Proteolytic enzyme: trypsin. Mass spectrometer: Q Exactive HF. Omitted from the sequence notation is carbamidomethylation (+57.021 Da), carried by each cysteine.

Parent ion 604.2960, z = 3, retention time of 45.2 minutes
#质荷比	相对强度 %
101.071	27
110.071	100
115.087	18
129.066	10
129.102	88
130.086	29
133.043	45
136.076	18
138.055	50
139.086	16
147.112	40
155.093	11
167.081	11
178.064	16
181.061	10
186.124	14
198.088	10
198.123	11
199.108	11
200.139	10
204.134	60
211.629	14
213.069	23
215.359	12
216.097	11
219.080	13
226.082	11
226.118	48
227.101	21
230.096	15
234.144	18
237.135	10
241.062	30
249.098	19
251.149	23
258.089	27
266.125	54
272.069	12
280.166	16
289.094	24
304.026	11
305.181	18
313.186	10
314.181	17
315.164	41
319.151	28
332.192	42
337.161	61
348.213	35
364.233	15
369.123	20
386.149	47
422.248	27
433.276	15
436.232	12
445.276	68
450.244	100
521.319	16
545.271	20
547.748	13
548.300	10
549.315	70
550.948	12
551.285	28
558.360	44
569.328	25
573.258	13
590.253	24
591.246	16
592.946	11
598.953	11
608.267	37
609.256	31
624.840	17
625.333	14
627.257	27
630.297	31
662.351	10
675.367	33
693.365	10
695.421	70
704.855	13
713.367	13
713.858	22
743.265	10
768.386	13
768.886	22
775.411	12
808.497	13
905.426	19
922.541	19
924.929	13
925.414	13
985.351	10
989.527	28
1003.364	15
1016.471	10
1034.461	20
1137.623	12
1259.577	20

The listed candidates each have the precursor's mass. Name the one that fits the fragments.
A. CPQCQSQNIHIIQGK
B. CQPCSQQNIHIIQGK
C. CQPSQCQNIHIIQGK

A - CPQCQSQNIHIIQGK. Matching b and y ions: 16 for A, 14 for B and 14 for C.

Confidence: secure
Peaks accounted for:
immonium Q	101.071
immonium H	110.071
y1-H2O+	129.102
y1-NH3+	130.086
a1+	133.043
y1+	147.112
y2-H2O+	186.124
y2+	204.134
a2+	230.096
b2+	258.089
y3-H2O+	314.181
y3-NH3+	315.164
y3+	332.192
y6++	348.213
IHI internal	364.233
b3-NH3+	369.123
b3+	386.149
y4+	445.276
y14+++	550.948
y5+	558.360
y10++	569.328
y11-NH3++	624.840
b10++	627.257
y6+	695.421
y12-NH3++	704.855
y12++	713.367
b6-H2O+	743.265
y13-H2O++	768.386
y13-NH3++	768.886
y7+	808.497
y8+	922.541
b8-H2O+	985.351
b8+	1003.364
y10+	1137.623